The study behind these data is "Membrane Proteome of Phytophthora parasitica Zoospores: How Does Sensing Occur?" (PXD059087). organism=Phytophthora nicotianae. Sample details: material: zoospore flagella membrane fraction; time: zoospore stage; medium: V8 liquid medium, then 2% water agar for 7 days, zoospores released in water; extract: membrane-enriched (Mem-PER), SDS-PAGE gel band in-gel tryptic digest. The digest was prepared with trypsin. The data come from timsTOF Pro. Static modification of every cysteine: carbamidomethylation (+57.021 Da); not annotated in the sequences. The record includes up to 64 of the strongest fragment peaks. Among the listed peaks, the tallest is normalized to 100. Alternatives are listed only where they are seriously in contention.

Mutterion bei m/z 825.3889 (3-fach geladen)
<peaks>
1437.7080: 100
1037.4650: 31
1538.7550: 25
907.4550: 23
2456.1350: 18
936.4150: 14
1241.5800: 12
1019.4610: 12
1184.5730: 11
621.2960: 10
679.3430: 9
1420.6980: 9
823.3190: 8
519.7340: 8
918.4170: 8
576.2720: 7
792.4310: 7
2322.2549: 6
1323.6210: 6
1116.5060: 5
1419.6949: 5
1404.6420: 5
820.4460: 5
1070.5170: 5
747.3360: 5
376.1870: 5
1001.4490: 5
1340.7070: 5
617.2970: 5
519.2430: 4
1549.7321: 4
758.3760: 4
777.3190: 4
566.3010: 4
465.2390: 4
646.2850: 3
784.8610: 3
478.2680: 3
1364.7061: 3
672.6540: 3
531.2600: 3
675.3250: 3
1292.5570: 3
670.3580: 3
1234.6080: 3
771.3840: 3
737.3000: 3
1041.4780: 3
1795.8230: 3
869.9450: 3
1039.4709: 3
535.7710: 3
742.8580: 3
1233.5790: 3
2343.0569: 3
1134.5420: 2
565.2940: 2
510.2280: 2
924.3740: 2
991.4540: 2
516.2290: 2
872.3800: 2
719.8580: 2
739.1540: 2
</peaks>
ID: IFDAECSITPVGNYDLNSPSFK
Posterior probability: 0.99
Modified residues: only the fixed ones
Elemental formula: C110H164N26O37S
Theoretical neutral mass: 2473.1471 Da
Mass error: -0.9 ppm
Cleavages seen: 14 of 21
Annotated peaks: 478.2680 = y4 | 565.2940 = y5 | 679.3430 = y6 | 792.4310 = y7 | 907.4550 = y8 | 1070.5170 = y9 | 535.7710 = y9²⁺ | 1184.5730 = y10 | 1241.5800 = y11 | 621.2960 = y11²⁺ | 1437.7080 = y13 | 1538.7550 = y14 | 869.9450 = y16²⁺ | 376.1870 = b3 | 576.2720 = b5 | 823.3190 = b7 | 936.4150 = b8 | 1037.4650 = b9 | 1233.5790 = b11 | 1404.6420 = b13 | 1795.8230 = b16 | 1323.6210 = y12-NH3 | 1419.6949 = y13-H2O | 1420.6980 = y13-NH3 | 1041.4780 = y19-NH3²⁺ | 2343.0569 = y21-H2O | 918.4170 = b8-H2O | 1019.4610 = b9-H2O | 1116.5060 = b10-H2O | 531.2600 = int(PVGNY) | 646.2850 = int(PVGNYD)